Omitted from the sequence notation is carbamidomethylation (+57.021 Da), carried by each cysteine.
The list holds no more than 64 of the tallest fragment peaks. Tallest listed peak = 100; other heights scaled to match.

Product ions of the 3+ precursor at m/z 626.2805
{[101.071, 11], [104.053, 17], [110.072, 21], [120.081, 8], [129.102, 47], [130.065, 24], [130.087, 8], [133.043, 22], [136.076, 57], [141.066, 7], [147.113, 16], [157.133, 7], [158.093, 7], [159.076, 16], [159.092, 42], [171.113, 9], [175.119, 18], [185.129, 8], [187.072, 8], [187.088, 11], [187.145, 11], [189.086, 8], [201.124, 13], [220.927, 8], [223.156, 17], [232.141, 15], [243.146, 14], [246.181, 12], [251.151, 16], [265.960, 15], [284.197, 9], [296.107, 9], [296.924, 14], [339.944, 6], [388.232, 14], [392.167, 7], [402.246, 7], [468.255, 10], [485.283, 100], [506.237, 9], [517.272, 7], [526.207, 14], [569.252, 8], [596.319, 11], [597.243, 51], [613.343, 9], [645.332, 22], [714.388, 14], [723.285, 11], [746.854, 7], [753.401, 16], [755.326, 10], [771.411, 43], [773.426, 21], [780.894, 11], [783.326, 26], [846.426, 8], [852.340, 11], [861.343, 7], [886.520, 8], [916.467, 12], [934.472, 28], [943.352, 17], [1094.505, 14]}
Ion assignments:
101.071: imm(Q)
110.072: imm(H)
133.043: imm(C(cam))
136.076: imm(Y)
141.066: internal GT-H2O
158.093: y(1)-NH3
159.076: internal GT
159.092: imm(W)
175.119: y(1)
223.156: a(2)
232.141: y(2)
243.146: y(5)(2+)
251.151: b(2)
388.232: y(4)
392.167: b(6)(2+)
468.255: y(5)-NH3
485.283: y(5)
526.207: b(4)
569.252: a(5)
596.319: y(6)-NH3
597.243: b(5)
613.343: y(6)
714.388: y(7)
753.401: y(8)-H2O
755.326: a(6)
771.411: y(8)
783.326: b(6)
916.467: y(9)-H2O
934.472: y(9)
943.352: b(7)
1094.505: y(10)
Candidate: HIDCAWCYGTQPGVGR (confidence 99%)
Modifications: only the fixed ones; Chemical formula: C80H117N25O24S2; Theoretical neutral mass: 1875.8145 Da; Precursor error: +2.8 ppm; Backbone bonds with an ion: 12 of 15; Neutral mass: 1875.820 Da; Order taken from the database: H1-I2, D3-C4, G13-V14

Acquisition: The biological material was derived from Dreissena rostriformis bugensis. Sample details: material: digestive gland. Digest: trypsin. The instrument used was Q Exactive HF-X.